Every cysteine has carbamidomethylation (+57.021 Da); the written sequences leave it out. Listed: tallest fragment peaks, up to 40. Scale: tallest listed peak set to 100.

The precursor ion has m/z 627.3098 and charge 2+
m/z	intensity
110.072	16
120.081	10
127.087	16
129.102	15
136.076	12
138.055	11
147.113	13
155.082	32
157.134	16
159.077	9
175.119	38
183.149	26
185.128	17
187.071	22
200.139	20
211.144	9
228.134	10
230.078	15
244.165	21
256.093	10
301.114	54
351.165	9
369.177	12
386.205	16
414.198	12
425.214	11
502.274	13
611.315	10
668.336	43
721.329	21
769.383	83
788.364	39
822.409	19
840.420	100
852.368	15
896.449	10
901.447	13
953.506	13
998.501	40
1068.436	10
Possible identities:
1) ADNLATGSVSYR - 0.99
PTMs: none
Molecular formula: C52H84N16O20
Mass error: +0.2 ppm
Bond coverage: 8 of 11
From protein: Vesicle-associated membrane protein 7 (LOC118263355, A0A2H1VBH0)
Protein positions: 161-172
Taxon: Spodoptera frugiperda
Stretches of unproven order: A1-D2, S8-V9, S10-Y11
Labelled peaks:
imm(Y) 136.076
int(LA-CO) 157.134
a2 159.077
y1 175.119
int(LA) 185.128
b2 187.071
int(NL-CO) 200.139
int(NL) 228.134
int(DN) 230.078
b3 301.114
a4 386.205
b4 414.198
y3 425.214
y5 611.315
y6 668.336
y7 769.383
y8-H2O 822.409
y8 840.420
y9 953.506

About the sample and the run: Species in the dataset: Spodoptera frugiperda and Trichoplusia ni. The sample: strain: Sf21; material: cells; extract: tryptic peptides, high pH reversed-phase prefractionated; method: MaxQuant Andromeda peak list, HCD FTMS. The peptides result from digestion with trypsin. These are deconvoluted peaks, so an ion of higher charge, the precursor included, can appear at its 1+ m/z.